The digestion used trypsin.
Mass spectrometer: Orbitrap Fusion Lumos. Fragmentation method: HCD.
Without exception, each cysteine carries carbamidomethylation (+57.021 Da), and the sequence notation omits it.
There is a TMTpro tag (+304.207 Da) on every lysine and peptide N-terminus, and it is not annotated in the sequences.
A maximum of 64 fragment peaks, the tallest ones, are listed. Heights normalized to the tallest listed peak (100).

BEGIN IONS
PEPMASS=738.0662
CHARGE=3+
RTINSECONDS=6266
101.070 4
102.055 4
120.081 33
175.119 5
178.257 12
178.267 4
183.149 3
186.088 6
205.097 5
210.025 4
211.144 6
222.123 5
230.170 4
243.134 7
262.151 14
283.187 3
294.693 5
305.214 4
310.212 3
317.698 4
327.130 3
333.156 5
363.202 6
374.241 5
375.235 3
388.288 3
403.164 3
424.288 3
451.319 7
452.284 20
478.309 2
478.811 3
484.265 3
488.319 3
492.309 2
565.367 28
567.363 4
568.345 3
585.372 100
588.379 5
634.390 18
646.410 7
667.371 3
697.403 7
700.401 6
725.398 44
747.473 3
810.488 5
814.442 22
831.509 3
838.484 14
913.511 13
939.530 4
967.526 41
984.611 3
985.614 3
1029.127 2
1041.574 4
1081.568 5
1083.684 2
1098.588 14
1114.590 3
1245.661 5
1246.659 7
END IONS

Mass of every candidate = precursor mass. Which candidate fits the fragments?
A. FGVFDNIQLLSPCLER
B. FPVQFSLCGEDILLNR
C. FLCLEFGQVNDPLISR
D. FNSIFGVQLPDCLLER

C
The b and y ion matches total 2 for A, 2 for B, 17 for C and 3 for D.

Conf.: 0.99
Peak labels:
y1	175.119
y2	262.151
y3	375.235
y4	488.319
y5	585.372
y6	700.401
y7	814.442
y8	913.511
y9	1041.574
y10	1098.588
y11	1245.661
b1	452.284
b2	565.367
b3	725.398
b4	838.484
b5	967.526
b6	1114.590
y5-H2O	567.363
y5-NH3	568.345
y10-NH3	1081.568
a1	424.288
a3	697.403
a4	810.488
a5	939.530
PL-CO internal	183.149
GQ internal	186.088
FG internal	205.097
PL internal	211.144
LE internal	243.134
NDP internal	327.130
FGQ internal	333.156
CLE internal	403.164
imm. Q	101.070
imm. E	102.055
imm. F	120.081
intact tag	305.214
y11 13C	1246.659